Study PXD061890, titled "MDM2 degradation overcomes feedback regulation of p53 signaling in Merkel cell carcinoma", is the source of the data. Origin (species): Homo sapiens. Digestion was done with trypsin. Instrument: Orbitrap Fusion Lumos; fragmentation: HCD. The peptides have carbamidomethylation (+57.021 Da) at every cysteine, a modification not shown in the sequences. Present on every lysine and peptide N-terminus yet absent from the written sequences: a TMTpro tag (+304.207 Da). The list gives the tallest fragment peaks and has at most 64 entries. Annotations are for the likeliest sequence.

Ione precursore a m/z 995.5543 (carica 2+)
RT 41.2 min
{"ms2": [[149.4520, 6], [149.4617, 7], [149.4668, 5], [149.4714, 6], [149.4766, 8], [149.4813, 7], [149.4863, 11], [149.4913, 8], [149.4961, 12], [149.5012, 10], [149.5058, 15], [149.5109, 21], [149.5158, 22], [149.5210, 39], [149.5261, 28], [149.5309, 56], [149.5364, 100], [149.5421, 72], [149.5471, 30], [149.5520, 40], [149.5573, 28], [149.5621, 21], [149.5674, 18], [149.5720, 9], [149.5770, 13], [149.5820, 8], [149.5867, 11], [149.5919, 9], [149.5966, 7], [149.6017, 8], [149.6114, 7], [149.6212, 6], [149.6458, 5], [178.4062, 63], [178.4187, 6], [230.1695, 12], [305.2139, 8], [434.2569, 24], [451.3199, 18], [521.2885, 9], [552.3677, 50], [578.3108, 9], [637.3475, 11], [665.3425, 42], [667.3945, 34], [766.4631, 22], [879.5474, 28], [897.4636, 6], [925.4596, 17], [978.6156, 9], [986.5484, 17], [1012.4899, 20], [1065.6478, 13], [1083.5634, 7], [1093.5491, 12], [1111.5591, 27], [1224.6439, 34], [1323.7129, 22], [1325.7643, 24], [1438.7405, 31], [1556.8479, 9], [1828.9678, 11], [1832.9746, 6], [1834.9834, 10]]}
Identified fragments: 305.21: whole tag; 434.26: b1; 451.32: y1; 521.29: b2; 552.37: y2; 578.31: b3; 637.35: a4; 665.34: b4; 667.39: y3; 766.46: y4; 879.55: y5; 897.46: a6; 925.46: b6; 978.62: y6; 986.55: precursor-H2O 2+; 1012.49: b7; 1065.65: y7; 1083.56: a8; 1093.55: b8-H2O; 1111.56: b8; 1224.64: b9; 1323.71: b10; 1325.76: y9; 1438.74: b11; 1556.85: y12
Best hit: ESGSPYSVLVDTK (prob. 99%)
Chemical formula: C76[13C]14H146N16[15N]4O29
Calculated monoisotopic mass: 1989.0916 Da
Precursor mass error: +1.2 ppm
Explained intensity: 40%
Bonds covered: 11 of 12
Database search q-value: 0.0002
From protein: Zinc finger protein 652 (ZNF652, Q9Y2D9)
Protein positions: 54-66
Organism: Homo sapiens
Precursor neutral mass: 1989.094 Da